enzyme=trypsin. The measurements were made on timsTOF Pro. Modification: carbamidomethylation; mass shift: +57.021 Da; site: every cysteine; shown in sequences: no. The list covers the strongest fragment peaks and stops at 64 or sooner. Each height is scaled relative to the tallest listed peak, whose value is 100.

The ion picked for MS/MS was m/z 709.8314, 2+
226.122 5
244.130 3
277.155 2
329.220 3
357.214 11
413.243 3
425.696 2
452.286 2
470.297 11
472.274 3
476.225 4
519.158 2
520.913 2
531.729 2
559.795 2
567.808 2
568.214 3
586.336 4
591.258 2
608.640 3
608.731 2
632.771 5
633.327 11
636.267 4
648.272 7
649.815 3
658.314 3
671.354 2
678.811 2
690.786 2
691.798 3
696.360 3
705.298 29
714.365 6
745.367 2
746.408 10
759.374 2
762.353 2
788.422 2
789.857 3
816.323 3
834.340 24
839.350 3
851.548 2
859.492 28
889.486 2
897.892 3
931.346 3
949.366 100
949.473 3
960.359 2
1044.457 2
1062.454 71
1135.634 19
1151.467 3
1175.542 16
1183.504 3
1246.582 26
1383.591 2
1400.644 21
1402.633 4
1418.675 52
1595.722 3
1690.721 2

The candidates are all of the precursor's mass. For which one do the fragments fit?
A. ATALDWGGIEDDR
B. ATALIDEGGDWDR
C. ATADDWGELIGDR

Choose B, ATALIDEGGDWDR. b and y ions with a match: 7 for A, 14 for B and 3 for C.

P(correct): 99%
Ion assignments: 226.122 b(3)-H2O, 244.130 b(3), 329.220 a(4), 357.214 b(4), 413.243 internal ALID, 452.286 b(5)-H2O, 470.297 b(5), 476.225 y(3), 531.729 y(9)^2+, 591.258 y(4), 648.272 y(5), 696.360 b(7)-H2O, 705.298 y(6), 714.365 b(7), 816.323 y(7)-H2O, 834.340 y(7), 931.346 y(8)-H2O, 949.366 y(8), 1044.457 y(9)-H2O, 1062.454 y(9), 1175.542 y(10), 1246.582 y(11)